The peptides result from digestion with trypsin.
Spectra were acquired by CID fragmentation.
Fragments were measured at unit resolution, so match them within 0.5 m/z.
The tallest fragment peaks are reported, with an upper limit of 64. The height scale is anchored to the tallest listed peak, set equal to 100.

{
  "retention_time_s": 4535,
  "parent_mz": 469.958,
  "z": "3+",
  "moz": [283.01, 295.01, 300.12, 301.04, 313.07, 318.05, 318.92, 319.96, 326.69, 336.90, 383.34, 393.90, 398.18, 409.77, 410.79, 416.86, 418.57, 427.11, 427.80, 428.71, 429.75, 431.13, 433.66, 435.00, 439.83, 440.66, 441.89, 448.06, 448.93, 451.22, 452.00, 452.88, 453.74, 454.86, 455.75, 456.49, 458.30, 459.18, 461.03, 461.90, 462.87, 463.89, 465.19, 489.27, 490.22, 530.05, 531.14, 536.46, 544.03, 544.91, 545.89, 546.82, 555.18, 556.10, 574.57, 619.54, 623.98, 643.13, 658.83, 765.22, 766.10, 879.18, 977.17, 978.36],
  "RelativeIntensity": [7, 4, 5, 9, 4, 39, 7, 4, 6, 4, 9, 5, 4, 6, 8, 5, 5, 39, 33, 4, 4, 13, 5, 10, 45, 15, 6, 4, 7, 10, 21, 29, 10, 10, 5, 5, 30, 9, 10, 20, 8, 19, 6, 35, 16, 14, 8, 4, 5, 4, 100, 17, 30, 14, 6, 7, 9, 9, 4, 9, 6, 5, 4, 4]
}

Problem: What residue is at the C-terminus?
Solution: Residue: lysine (K).

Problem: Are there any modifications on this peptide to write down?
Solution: Negative.

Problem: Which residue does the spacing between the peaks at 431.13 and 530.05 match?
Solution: The observed gap, 98.92, agrees with the residue mass of valine (V), 99.07.

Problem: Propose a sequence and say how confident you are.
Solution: PSLSGIPLLVLGNK
How sure: 99%

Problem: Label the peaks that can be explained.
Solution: {"y3-H2O": 300.12, "y3-NH3": 301.04, "y3": 318.05, "b7++": 326.69, "b8++": 383.34, "y8++": 427.11, "y4": 431.13, "b9++": 439.83, "parent-H2O+++": 463.89, "b10++": 489.27, "y5": 530.05, "b11++": 545.89, "b6": 555.18, "b6 isotope": 556.10, "y6": 643.13, "b8": 765.22, "b8 isotope": 766.10}

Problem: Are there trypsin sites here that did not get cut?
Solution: Count: 0.

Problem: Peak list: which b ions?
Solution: b6, b7, b8, b9, b10 and b11.

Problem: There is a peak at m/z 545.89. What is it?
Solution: m/z 545.89 = b11++; the first 11 residues (PSLSGIPLLVL), charge 2+.